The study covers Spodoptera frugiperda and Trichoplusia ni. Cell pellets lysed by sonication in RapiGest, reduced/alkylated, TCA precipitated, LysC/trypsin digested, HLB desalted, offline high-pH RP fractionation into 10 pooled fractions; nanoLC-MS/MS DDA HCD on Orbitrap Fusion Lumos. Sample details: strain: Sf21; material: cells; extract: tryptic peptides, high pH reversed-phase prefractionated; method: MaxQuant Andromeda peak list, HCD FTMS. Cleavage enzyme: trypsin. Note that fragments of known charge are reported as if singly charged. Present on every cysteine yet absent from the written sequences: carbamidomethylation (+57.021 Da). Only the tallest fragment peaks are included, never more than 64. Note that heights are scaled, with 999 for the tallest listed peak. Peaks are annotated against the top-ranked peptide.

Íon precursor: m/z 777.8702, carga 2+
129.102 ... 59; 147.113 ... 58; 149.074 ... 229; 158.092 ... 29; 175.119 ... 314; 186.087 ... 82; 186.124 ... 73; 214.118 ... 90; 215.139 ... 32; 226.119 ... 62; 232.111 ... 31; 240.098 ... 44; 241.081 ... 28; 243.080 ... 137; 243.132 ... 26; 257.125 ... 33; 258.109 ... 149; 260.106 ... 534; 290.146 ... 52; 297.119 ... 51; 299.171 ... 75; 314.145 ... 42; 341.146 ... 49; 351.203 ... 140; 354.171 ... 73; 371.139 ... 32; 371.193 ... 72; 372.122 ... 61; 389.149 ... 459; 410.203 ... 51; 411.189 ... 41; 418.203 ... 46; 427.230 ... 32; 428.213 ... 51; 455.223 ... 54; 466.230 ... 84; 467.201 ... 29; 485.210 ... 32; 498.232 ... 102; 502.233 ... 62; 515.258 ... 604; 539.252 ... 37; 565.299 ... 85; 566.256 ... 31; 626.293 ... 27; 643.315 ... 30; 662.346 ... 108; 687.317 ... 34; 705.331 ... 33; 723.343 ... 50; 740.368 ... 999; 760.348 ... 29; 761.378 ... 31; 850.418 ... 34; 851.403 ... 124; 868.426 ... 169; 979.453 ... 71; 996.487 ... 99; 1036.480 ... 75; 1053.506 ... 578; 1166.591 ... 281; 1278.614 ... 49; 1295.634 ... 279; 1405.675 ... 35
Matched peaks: y7 (740.37), y5 (515.26), y10 (1053.51), b2 (260.11), b3 (389.15), y1 (175.12), y11 (1166.59), y12 (1295.63), y8 (868.43), int(QE) (258.11), b2-NH3 (243.08), y8-NH3 (851.40), y5-NH3 (498.23), y9 (996.49), int(GQ) (186.09), int(LGQ) (299.17), y10-NH3 (1036.48), int(QEL) (371.19), y9-NH3 (979.45), b4 (502.23), int(QP) (226.12), b3-NH3 (372.12), y2 (290.15), int(QELG) (428.21), y7-NH3 (723.34), y12-NH3 (1278.61), int(PGAD) (341.15), y4 (418.20), int(QE-H2O) (240.10), int(GQQ) (314.15), y13-H2O (1405.68), b6 (687.32), y8-H2O (850.42), int(QQ) (257.13), int(EL-CO) (215.14), b4-NH3 (485.21), int(LGQQ) (427.23), b3-H2O (371.14), a2 (232.11), int(PQPGAD) (566.26), y6 (643.32), y1-NH3 (158.09), y6-NH3 (626.29), int(EL) (243.13)
Ranking:
1. MQELGQQPQPGADR (high, 99%)
Bond coverage: 11 of 13
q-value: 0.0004
Observed mass: 1553.726 Da
Residues the ladder does not order: M1-Q2, G11-A12